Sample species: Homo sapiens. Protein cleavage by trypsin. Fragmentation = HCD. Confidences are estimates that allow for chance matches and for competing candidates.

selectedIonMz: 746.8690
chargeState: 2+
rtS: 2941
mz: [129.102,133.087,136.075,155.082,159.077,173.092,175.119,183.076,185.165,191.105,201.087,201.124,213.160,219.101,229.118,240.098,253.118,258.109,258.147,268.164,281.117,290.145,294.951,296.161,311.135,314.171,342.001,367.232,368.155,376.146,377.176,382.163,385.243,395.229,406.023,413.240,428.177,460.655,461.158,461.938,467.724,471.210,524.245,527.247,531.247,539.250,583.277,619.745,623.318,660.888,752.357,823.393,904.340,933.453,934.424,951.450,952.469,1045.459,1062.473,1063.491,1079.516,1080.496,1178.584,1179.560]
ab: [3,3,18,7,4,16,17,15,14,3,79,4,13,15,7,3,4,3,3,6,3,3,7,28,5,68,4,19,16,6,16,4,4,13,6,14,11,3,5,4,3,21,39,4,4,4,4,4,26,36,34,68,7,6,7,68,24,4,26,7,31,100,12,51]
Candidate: EALVQ[Deamidated]QAEVFSDR (confident, 99%)
PTMs: deamidation on Q5 | Elemental formula: C64H101N17O24 | Error: +1.9 ppm | Share of listed intensity explained: 71% | Bonds covered: 11 of 12 | Taxon: Homo sapiens | Order not fixed by the main ion series: E1-A2
Fragment ions: y1 at 175.119 | y2 at 290.145 | y3 at 377.176 | y4 at 524.245 | y5 at 623.318 | y6 at 752.357 | y7 at 823.393 | y8 at 951.450 | y9 at 1080.496 | y10 at 1179.560 | b2 at 201.087 | b3 at 314.171 | b4 at 413.240 | y8-NH3 at 934.424 | y9-H2O at 1062.473 | b2-H2O at 183.076 | b3-H2O at 296.161 | b4-H2O at 395.229 | b9-NH3 at 952.469 | a2 at 173.092 | a4 at 385.243 | int(LV-CO) at 185.165 | int(VQ[Deamidated]-CO) at 201.124 | int(LV) at 213.160 | int(VQ[Deamidated]) at 229.118 | int(Q[Deamidated]Q) at 258.109